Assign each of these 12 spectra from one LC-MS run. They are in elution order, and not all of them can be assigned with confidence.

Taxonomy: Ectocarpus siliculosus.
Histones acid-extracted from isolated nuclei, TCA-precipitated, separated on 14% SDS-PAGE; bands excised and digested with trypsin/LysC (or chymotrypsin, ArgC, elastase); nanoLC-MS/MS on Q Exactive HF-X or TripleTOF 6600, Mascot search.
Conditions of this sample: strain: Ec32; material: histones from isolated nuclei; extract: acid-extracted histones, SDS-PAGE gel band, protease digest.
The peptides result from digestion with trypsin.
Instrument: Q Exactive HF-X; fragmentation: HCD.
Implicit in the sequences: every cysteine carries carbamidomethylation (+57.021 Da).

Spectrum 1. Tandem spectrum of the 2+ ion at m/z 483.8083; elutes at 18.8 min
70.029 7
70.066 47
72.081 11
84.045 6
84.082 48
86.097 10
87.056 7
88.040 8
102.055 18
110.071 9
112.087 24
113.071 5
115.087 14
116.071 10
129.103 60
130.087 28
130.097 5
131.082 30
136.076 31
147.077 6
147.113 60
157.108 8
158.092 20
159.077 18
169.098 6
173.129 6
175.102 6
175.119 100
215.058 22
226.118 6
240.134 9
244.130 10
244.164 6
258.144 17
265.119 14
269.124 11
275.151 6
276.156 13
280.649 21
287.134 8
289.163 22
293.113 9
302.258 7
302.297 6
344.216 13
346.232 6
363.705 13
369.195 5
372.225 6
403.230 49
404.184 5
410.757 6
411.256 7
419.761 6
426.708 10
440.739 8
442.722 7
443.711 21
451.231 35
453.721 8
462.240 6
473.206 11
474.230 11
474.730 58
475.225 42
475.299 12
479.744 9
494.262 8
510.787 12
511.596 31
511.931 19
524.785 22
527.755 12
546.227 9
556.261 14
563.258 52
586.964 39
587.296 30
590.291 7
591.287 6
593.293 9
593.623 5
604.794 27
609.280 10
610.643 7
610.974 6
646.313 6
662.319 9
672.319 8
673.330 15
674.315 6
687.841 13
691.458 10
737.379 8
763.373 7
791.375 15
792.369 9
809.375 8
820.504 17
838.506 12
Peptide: unassigned
Precursor neutral mass: 965.602 Da

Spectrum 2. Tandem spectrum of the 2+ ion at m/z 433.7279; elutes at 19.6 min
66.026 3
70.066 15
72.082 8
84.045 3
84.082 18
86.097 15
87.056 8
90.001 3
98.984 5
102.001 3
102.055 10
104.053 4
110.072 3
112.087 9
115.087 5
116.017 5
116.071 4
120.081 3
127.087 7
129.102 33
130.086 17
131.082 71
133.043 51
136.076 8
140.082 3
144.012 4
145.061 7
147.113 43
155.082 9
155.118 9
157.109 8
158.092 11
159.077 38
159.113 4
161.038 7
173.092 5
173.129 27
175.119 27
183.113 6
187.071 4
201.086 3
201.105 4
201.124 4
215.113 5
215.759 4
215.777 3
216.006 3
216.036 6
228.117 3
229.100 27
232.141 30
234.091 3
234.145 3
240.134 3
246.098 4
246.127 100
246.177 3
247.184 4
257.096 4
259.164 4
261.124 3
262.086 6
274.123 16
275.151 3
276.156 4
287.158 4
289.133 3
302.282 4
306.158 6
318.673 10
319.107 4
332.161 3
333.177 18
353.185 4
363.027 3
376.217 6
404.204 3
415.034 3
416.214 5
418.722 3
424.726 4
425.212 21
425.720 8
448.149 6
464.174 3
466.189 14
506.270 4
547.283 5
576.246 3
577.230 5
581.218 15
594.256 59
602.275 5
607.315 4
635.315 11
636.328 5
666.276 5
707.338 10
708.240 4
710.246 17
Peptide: RYSVEGR
Reliability: 45%
Precursor neutral mass: 865.441 Da
Fragment annotation: 72.082 is immonium V, 84.045 is immonium E-H2O, 102.055 is immonium E, 112.087 is immonium R-NH3, 136.076 is immonium Y, 157.109 is y1-H2O, 158.092 is y1-NH3, 175.119 is y1, 215.113 is y2-NH3, 232.141 is y2, 424.726 is parent-H2O++, 425.212 is parent-NH3++, 506.270 is b4, 547.283 is y5, 635.315 is b5

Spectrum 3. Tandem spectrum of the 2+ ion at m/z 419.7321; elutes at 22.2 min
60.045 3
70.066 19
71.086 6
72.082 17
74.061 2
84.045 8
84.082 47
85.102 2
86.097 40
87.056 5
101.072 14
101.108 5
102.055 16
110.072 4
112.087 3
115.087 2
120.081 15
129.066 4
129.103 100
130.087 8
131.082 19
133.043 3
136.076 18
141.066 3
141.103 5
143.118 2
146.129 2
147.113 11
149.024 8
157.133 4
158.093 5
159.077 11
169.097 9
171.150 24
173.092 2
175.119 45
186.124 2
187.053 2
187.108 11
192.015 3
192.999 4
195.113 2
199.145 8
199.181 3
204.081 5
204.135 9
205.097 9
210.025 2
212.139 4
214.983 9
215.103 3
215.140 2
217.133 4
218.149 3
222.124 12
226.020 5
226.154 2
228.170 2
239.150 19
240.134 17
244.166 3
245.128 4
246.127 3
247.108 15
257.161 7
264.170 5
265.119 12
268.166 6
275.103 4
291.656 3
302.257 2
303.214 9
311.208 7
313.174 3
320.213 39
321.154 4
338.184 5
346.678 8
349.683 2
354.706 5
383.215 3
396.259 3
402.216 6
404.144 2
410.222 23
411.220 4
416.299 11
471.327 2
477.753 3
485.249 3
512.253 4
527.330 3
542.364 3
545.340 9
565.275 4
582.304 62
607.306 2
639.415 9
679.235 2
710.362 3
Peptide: unknown
Precursor neutral mass: 837.450 Da

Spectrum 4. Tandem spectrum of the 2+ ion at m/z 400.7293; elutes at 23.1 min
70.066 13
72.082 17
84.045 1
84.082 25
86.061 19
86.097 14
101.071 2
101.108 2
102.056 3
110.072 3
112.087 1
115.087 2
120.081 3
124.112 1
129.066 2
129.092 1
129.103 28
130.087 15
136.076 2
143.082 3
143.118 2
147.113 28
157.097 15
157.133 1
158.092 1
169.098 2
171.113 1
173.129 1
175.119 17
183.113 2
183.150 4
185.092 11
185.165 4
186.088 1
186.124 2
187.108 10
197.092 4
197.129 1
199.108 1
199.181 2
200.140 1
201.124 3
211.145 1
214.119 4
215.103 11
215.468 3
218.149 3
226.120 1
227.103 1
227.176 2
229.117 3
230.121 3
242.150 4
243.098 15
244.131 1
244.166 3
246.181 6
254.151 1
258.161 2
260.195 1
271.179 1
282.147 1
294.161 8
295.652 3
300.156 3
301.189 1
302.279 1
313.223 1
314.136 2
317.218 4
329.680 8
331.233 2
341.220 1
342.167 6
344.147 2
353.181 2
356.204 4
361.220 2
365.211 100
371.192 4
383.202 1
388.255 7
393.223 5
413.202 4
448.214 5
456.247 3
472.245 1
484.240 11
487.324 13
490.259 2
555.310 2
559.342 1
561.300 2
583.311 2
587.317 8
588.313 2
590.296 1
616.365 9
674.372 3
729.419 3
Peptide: SPEVAAVK
Reliability: 45%
Could also be: SEPVAAVK 15%
The order of two neighbouring residues is in doubt.
Precursor neutral mass: 799.444 Da
Fragment annotation, assuming the first: 70.066 is immonium P, 72.082 is immonium V, 84.045 is immonium E-H2O, 84.082 is immonium K-NH3, 101.108 is immonium K, 102.056 is immonium E, 129.103 is y1-H2O, 130.087 is y1-NH3, 147.113 is y1, 157.097 is a2, 185.092 is b2, 242.150 is internal-VAA, 244.166 is y5++, 246.181 is y2, 282.147 is internal-EVA-H2O, 300.156 is internal-EVA, 314.136 is b3, 317.218 is y3, 341.220 is internal-VAAV, 371.192 is internal-EVAA, 388.255 is y4, 413.202 is b4, 456.247 is a5, 484.240 is b5, 487.324 is y5, 616.365 is y6

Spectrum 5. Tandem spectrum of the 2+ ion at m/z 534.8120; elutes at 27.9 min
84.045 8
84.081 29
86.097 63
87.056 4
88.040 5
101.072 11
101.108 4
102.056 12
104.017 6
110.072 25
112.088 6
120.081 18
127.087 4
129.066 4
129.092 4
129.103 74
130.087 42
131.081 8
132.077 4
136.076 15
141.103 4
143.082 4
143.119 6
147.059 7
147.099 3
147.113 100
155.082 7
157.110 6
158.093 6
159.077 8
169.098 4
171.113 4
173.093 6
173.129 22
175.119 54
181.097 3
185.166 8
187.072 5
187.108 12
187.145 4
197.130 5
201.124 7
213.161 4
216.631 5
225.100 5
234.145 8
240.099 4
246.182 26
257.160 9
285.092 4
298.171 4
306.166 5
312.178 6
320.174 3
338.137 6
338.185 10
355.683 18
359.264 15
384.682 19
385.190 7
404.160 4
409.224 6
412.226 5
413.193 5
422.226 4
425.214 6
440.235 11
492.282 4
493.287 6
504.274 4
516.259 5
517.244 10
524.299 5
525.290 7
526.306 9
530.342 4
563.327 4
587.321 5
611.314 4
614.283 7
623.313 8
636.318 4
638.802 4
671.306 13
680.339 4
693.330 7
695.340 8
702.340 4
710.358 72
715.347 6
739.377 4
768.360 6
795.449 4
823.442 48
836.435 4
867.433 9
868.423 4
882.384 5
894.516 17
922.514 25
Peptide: RVGPNADLVK
Reliability: 65%
Precursor neutral mass: 1067.609 Da
Fragment annotation: 84.081 is immonium K-NH3, 86.097 is immonium L/I, 87.056 is immonium N, 88.040 is immonium D, 101.108 is immonium K, 112.088 is immonium R-NH3, 129.103 is y1-H2O, 130.087 is y1-NH3, 147.113 is y1, 246.182 is y2, 298.171 is b6++, 355.683 is b7++, 359.264 is y3, 412.226 is b8++, 524.299 is b5, 526.306 is parent-NH3++, 693.330 is b7-NH3, 710.358 is b7, 795.449 is a8, 823.442 is b8, 894.516 is y9-H2O, 922.514 is b9

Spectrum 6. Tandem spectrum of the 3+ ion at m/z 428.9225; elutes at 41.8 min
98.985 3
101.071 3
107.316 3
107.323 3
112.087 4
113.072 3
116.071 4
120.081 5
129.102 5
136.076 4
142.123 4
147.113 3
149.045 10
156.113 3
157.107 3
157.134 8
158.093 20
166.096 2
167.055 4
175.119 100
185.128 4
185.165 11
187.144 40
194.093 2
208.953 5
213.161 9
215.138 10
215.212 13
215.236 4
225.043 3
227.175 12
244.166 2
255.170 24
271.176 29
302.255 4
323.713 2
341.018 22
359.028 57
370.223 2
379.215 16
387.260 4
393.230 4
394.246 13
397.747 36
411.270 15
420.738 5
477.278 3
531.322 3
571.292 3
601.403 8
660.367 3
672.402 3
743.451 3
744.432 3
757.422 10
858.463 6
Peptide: none found
Precursor neutral mass: 1283.746 Da

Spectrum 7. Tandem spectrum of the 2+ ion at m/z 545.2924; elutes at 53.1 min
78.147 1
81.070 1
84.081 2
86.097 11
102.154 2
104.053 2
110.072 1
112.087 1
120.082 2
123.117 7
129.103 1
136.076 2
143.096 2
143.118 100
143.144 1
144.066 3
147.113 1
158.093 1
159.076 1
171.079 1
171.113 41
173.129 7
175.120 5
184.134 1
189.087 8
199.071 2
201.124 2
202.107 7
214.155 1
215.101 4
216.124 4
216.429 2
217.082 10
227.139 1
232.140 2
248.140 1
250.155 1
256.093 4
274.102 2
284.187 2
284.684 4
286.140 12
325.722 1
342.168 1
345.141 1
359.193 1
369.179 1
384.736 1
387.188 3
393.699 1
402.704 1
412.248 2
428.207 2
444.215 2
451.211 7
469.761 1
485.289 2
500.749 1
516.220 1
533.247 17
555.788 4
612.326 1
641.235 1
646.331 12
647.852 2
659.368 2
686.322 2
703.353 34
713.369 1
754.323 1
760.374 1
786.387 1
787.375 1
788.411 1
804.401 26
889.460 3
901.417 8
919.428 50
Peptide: SLTELELER
Reliability: 30%
Precursor neutral mass: 1088.570 Da
Fragment annotation: 86.097 is immonium L/I, 112.087 is immonium R-NH3, 158.093 is y1-NH3, 173.129 is a2, 175.120 is y1, 201.124 is b2, 659.368 is y5, 788.411 is y6, 889.460 is y7

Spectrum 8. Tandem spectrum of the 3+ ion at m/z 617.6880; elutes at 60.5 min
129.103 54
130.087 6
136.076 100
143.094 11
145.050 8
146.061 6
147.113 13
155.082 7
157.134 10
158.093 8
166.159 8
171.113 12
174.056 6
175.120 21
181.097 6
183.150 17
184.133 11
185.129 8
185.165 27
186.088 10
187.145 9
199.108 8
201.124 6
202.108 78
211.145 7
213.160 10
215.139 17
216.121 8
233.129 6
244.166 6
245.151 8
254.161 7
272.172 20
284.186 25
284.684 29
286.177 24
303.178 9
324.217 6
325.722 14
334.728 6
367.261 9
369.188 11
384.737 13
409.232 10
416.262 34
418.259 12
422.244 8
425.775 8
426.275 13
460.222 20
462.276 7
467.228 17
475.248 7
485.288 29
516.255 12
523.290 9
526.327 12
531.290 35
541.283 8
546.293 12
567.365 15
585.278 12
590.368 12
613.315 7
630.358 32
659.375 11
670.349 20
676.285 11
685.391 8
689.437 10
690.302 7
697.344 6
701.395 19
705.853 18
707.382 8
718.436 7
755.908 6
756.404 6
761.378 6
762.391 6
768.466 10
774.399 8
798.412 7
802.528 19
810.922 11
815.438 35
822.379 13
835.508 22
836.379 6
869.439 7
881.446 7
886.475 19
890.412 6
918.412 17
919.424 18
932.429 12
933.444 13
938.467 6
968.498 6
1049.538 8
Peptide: no peptide assigned
Precursor neutral mass: 1850.042 Da

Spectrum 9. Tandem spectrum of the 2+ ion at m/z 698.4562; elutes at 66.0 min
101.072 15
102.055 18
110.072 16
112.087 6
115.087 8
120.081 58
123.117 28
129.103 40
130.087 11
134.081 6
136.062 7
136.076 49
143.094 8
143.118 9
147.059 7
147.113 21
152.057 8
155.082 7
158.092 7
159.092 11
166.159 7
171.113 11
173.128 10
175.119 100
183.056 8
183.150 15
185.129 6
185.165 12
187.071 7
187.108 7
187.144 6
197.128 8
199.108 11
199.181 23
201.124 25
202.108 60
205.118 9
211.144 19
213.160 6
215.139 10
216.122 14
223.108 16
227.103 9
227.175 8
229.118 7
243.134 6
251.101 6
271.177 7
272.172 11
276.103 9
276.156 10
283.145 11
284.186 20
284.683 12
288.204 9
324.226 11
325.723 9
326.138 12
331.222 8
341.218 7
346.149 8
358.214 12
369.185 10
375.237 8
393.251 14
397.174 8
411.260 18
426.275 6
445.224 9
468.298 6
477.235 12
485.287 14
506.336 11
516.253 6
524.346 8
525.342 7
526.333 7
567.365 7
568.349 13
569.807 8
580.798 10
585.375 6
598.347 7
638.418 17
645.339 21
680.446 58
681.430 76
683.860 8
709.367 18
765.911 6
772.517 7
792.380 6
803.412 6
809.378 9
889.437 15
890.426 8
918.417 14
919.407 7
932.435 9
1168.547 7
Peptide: none found
Precursor neutral mass: 1394.898 Da

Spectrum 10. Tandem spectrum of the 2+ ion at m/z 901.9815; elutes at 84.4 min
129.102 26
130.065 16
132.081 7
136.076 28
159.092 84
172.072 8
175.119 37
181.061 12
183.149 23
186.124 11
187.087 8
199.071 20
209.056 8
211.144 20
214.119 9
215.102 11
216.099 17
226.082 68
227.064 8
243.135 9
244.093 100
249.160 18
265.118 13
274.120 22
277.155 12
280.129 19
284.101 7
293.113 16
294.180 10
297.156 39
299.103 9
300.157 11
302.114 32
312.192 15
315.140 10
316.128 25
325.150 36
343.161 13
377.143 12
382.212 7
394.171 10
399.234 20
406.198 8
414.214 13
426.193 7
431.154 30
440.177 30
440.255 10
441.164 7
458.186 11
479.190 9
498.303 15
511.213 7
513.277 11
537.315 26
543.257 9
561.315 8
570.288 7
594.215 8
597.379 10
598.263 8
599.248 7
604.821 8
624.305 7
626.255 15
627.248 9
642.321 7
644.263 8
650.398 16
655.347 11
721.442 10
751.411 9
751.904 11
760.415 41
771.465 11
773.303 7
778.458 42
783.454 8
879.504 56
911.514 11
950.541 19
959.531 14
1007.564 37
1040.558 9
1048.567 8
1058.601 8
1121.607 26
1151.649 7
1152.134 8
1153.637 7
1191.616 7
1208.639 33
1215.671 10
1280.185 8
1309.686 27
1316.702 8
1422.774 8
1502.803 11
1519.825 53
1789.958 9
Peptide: EEGGVGLLNYPLVSDIK
Reliability: 35%
Precursor neutral mass: 1801.948 Da
Fragment annotation: 129.102 is y1-H2O, 136.076 is immonium Y, 511.213 is b6-H2O, 561.315 is y5, 624.305 is b7-H2O, 642.321 is b7, 771.465 is y7, 1048.567 is y9
Further peaks fit a co-eluting peptide: ENVDWEYLEGAWVVKGNVPLTSNGATGAISFKR, 4+, precursor 902.71. Ions: 175.119 is y1, 244.093 is b2, 343.161 is b3, 458.186 is b4, 537.315 is y4, 644.263 is b5, 650.398 is y5, 778.458 is y7, 879.504 is y8, 950.541 is y9, 1007.564 is y10, 1121.607 is y11, 1208.639 is y12, 1309.686 is y13, 1422.774 is y14, 1519.825 is y15, 1789.958 is y18

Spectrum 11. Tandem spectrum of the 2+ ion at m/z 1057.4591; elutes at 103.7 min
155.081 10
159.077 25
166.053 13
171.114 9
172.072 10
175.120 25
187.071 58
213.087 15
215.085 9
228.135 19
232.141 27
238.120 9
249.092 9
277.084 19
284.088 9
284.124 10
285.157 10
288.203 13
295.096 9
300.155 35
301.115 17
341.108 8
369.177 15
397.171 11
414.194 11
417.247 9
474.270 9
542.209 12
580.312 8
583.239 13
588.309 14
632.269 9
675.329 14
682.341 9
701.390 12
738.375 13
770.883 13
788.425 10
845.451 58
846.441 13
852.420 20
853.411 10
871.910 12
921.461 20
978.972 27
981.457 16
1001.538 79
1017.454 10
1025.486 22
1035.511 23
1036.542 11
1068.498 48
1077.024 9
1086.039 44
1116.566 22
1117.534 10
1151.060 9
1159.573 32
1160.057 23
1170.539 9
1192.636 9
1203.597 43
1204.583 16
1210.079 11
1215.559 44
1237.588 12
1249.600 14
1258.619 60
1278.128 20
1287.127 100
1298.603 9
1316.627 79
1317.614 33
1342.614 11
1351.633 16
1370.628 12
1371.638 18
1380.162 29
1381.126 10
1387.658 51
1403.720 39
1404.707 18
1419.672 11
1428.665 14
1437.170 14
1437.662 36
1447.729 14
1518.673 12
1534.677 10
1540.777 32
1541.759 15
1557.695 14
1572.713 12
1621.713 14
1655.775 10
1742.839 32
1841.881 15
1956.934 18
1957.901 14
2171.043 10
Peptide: not identified
Precursor neutral mass: 2112.904 Da
Several fragments fit a peptide of similar m/z: DALNGEGPTFTIDVSDHSLSDGVGSLNLEGR, 3+, precursor 1058.17. Ions: 175.120 is y1, 187.071 is b2, 232.141 is y2, 300.155 is b3, 474.270 is y4, 588.309 is y5, 701.390 is y6, 788.425 is y7, 845.451 is y8, 1001.538 is y10, 1116.566 is y11, 1203.597 is y12, 1403.720 is y14, 1540.777 is y15, 1742.839 is y17, 1956.934 is y19

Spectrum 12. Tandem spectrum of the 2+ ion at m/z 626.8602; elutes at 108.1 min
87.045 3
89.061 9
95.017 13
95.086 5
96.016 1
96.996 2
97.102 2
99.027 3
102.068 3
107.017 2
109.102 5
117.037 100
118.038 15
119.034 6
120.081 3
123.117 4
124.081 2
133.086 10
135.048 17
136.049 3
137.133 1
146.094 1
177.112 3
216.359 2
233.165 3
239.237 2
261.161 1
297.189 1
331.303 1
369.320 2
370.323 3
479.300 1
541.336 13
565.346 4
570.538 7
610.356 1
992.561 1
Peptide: unassigned
Precursor neutral mass: 1251.706 Da